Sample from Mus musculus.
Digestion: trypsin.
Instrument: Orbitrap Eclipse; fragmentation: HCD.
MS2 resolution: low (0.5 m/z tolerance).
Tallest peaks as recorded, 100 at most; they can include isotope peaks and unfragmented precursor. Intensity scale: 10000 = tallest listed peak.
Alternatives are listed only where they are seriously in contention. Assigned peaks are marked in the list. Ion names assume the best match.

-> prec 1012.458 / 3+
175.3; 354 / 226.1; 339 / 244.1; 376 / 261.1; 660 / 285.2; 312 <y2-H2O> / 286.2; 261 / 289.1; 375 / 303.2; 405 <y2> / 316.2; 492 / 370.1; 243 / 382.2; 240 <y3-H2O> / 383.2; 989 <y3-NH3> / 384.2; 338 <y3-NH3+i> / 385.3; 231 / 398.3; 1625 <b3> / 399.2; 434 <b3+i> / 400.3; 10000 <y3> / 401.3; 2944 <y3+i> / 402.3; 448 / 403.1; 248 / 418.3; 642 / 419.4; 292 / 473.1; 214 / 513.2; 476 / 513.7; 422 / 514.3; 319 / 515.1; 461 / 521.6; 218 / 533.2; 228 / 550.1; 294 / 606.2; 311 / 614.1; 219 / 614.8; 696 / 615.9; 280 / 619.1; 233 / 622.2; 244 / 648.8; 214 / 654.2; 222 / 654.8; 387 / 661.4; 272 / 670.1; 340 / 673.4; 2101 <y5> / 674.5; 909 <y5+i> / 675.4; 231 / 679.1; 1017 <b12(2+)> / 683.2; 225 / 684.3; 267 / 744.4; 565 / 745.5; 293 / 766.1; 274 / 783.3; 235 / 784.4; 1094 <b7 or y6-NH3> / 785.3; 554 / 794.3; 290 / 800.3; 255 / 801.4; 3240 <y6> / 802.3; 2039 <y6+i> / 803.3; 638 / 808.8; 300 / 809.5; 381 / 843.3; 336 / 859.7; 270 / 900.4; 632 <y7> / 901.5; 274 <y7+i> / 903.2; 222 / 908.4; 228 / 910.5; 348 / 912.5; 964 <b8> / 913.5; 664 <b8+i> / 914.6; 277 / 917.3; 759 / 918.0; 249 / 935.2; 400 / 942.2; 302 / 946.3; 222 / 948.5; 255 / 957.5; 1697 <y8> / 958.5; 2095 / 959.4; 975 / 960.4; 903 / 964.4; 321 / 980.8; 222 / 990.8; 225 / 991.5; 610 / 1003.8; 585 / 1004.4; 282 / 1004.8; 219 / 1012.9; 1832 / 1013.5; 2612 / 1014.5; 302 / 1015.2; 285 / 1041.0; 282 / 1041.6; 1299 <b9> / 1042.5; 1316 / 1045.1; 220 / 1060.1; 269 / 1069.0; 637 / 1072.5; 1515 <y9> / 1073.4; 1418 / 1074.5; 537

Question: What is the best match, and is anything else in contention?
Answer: IQRPSTTQEGEEMETDMDGVQC[Carbamidomethyl]IPQR (firm, 99%)

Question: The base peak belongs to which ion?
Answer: m/z 400.3 is identified as y3, representing the last 3 residues (PQR), charge 1+.

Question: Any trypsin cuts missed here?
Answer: Zero.

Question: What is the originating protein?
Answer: E3 ubiquitin-protein ligase HUWE1 (Huwe1, Q7TMY8), residues 479 to 504.

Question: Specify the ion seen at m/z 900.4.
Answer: Peak at m/z 900.4, assigned y7: the last 7 residues (VQCIPQR), charge 1+.